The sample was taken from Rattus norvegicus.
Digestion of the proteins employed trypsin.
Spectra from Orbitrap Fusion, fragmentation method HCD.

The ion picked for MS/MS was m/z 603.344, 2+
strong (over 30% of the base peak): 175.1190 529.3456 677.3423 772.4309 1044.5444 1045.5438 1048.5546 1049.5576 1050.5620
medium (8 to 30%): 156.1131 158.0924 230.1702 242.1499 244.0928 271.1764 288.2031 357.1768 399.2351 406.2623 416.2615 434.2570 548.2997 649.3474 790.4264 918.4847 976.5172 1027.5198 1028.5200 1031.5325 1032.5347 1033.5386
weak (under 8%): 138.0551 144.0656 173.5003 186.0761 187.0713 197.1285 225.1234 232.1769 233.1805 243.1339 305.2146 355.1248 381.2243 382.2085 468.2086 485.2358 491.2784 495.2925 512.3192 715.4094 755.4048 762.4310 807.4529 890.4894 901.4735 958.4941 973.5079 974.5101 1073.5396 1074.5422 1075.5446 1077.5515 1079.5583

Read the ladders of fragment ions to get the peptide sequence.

The precursor's neutral mass is 1204.673 Da, given m/z 603.344 and charge 2+.

In the y series, reading runs from the C-terminus and begins at water plus a proton (19.018):
y1 175.1190: +156.1012 = R
y2 288.2031: +113.0841 = L/I
y3 416.2615: +128.0584 = Q
y4 529.3456: +113.0841 = L/I
y? 715.4094: +186.0638 = tentatively W, or A + D, or E + G, order unknown
y? 772.4309: +57.0215 = G
What remains between the final y ion and the whole peptide (MH+)? 433.25 = E with the terminal +304.21

b series (read from the N-terminus; start 1.007, a proton):
b1 434.2570: +433.2497 = E with the terminal +304.21
b2 491.2784: +57.0214 = G
b3 548.2997: +57.0213 = G
b4 677.3423: +129.0426 = E
b5 790.4264: +113.0841 = L/I
b6 918.4847: +128.0583 = Q
MH+ less water exceeds the last b ion by 269.19, corresponding to tentatively L/I + R, order unknown

The match is (tmtpro)-EGGELQLR (calculated mass 1204.674 Da). The ladders do not distinguish L from I.

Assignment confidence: firm, 99%
Peak annotations: y1-NH3+ at 158.0924 | y1+ at 175.1190 | internal-GE at 187.0713 | internal-EL-H2O at 225.1234 | internal-LQ at 242.1499 | internal-EL at 243.1339 | internal-GGE at 244.0928 | y2-NH3+ at 271.1764 | y2+ at 288.2031 | whole tag at 305.2146 | internal-GGEL at 357.1768 | y3-NH3+ at 399.2351 | a1+ at 406.2623 | y3+ at 416.2615 | b1+ at 434.2570 | b2+ at 491.2784 | y4-NH3+ at 512.3192 | y4+ at 529.3456 | b3+ at 548.2997 | a4+ at 649.3474 | b4+ at 677.3423 | y6+ at 715.4094 | y7-NH3+ at 755.4048 | a5+ at 762.4310 | y7+ at 772.4309 | b5+ at 790.4264 | a6+ at 890.4894 | b6+ at 918.4847